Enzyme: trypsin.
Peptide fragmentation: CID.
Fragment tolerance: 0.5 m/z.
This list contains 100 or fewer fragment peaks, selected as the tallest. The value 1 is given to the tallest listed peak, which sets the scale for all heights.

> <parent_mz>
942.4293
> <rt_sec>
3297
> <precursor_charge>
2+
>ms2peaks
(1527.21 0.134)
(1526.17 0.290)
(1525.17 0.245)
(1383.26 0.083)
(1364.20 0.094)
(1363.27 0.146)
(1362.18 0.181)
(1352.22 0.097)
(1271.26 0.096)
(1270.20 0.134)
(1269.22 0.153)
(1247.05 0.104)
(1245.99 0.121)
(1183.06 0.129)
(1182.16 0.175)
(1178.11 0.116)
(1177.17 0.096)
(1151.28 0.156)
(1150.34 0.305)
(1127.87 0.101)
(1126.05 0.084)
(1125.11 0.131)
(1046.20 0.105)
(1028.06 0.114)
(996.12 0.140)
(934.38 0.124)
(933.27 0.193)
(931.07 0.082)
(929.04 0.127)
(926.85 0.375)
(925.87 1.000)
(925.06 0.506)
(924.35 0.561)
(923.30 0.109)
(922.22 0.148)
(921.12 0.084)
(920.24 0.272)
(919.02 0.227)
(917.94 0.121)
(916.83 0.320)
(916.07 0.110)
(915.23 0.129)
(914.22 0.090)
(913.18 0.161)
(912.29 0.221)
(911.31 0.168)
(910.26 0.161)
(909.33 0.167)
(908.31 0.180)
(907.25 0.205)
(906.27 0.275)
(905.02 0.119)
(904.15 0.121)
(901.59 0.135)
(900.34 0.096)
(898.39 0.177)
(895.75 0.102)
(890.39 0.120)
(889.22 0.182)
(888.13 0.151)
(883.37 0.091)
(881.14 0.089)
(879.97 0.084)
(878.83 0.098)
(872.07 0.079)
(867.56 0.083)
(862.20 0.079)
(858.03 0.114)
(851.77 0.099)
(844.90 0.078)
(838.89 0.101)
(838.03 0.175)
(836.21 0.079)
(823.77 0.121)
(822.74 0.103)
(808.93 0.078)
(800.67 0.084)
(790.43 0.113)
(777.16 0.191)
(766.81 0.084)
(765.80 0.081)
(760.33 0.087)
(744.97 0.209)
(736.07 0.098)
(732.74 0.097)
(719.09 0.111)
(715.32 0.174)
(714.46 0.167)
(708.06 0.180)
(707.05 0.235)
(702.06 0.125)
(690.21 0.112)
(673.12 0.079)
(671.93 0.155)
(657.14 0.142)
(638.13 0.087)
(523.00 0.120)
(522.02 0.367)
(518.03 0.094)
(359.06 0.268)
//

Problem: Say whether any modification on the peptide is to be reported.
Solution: Negative.

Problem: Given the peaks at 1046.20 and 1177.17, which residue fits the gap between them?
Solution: Difference 130.97, in line with methionine (M) (residue mass 131.04).

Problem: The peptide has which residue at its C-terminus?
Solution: Lysine (K)

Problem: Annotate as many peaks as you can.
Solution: y(3) +PDK = 359.06, y(4) +Y = 522.02, y(6) +GQ = 707.05, y(7) +M = 838.03, y(9) +SA = 996.12, y(10) +E = 1125.11, y(11) +G = 1182.16, y(12) +S = 1269.22, b(7) = 702.06, b(9) +GE = 888.13, b(11) +SA = 1046.20, b(12) +M = 1177.17, p-H2O^2 = 933.27, y(4)+i = 523.00, y(7)+i = 838.89, y(10)+i = 1126.05, y(11)+i = 1183.06, y(12)+i = 1270.20

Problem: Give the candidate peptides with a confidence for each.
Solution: ADALMLSGESAMGQYPDK - very high

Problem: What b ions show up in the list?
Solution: b7, b9, b11 and b12.

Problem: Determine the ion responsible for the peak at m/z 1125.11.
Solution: The peak at m/z 1125.11 is the ion y(10), which here means the last 10 residues (ESAMGQYPDK), charge 1+.